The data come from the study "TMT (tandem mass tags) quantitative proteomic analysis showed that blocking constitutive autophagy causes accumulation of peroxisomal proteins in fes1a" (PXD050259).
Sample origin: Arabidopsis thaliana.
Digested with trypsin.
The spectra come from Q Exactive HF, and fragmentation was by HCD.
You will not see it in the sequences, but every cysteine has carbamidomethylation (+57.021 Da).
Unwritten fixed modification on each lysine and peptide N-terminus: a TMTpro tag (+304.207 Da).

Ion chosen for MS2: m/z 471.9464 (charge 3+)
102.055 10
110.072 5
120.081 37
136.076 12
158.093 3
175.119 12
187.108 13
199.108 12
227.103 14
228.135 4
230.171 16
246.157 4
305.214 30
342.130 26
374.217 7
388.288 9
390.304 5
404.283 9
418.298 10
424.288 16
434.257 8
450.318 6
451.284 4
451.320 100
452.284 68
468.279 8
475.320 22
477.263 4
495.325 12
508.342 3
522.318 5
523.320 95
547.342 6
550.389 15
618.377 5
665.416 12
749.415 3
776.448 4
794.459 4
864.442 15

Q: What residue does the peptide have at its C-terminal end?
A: Lysine [K].

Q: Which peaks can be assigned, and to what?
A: 451.32 [y1] | 550.39 [y2] | 665.42 [y3] | 794.46 [y4] | 452.28 [b1] | 523.32 [b2] | 749.42 [b4] | 864.44 [b5] | 776.45 [y4-H2O] | 424.29 [a1] | 495.33 [a2] | 199.11 [int PE-CO] | 227.10 [int PE] | 342.13 [int PED] | 102.06 [Imm-E] | 120.08 [Imm-F] | 305.21 [whole tag]

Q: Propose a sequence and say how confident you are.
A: FAPEDVK
Match confidence: very strong
Lower-ranked matches: none

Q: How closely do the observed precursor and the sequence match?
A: Taking 471.9460 as the calculated m/z, the error equals +0.9 ppm.

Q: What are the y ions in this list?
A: y1, y2, y3 and y4.

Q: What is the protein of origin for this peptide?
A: T21P5.25 protein (T21P5.25, Q9SRN7), residues 91 to 97; the same sequence is also encoded elsewhere (other genes: 1).

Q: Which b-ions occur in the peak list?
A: b1, b2, b4 and b5.